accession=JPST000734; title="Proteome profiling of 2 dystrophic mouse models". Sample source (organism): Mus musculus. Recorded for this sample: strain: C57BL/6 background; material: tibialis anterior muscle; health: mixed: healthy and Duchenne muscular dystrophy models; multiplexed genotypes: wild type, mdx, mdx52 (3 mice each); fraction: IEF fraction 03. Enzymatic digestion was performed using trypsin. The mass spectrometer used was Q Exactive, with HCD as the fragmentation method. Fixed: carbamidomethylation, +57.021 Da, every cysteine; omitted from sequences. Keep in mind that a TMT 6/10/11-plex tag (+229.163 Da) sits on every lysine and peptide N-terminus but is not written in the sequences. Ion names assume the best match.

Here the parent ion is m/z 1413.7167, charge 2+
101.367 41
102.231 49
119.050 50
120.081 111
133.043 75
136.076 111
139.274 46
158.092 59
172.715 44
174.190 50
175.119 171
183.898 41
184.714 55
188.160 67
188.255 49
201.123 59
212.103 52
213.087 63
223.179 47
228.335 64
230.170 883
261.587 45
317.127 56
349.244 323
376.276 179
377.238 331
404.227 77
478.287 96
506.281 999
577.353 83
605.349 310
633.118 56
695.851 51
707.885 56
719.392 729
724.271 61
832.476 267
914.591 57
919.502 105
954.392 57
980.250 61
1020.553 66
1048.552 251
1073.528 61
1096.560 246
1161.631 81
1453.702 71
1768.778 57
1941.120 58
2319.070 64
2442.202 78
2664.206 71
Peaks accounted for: 175.119: y1, 404.227: y3, 1096.560: y9, 1453.702: y12, 377.238: b1, 506.281: b2, 605.349: b3, 719.392: b4, 832.476: b5, 919.502: b6, 1048.552: b7, 1161.631: b8, 158.092: y1-NH3, 349.244: a1, 478.287: a2, 577.353: a3, 1020.553: a7, 201.123: int(IS), 213.087: int(PD), 120.081: imm F, 136.076: imm Y, 230.170: cleaved tag
Match: FEVNISELPDEIDISSYIEQTR
Confidence: confident
Other candidates: -
Mods: only the fixed ones
Precursor mass error: +0.5 ppm
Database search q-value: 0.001
Neutral mass: 2825.419 Da